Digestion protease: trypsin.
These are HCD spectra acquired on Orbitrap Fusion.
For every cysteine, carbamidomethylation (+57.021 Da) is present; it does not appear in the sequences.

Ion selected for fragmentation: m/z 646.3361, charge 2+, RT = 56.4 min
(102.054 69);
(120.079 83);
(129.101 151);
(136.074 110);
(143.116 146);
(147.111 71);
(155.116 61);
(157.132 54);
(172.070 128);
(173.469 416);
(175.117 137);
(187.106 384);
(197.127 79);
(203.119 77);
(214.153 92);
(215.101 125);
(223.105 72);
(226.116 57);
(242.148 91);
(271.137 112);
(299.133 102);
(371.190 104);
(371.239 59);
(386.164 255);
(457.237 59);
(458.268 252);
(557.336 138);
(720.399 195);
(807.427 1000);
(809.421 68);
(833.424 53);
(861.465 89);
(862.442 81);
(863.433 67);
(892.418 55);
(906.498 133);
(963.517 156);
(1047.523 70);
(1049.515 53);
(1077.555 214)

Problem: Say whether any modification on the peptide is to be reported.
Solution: No modification to report.

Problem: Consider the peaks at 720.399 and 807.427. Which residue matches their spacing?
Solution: It works out to 87.028, which fits serine (S) (residue mass 87.032).

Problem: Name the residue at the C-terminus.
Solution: R, that is, arginine.

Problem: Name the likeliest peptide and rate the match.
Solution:
1. DVNGVSYVSPVR (confidence 99%)

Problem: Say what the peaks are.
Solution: {"y1 +R": 175.117, "y3 +PV": 371.239, "y4 +S": 458.268, "y5 +V": 557.336, "y6 +Y": 720.399, "y7 +S": 807.427, "y8 +V": 906.498, "y9 +G": 963.517, "y10 +N": 1077.555, "b2 +DV": 215.101, "b4 +NG": 386.164, "a2": 187.106, "internal-NG": 172.070, "internal-PV": 197.127, "internal-VNG": 271.137, "imm(Y)": 136.074}

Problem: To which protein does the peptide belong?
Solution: Dipeptidyl peptidase 1 (ROHU_006214, A0A498N118), residues 230 to 241 (shared; other genes: 1).

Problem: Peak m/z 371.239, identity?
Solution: m/z 371.239: y3, the last 3 residues (PVR), charge 1+.

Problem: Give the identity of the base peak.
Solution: Ion y7 is the peak at m/z 807.427: the last 7 residues (SYVSPVR), charge 1+.

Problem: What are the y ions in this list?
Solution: y1, y3, y4, y5, y6, y7, y8, y9 and y10.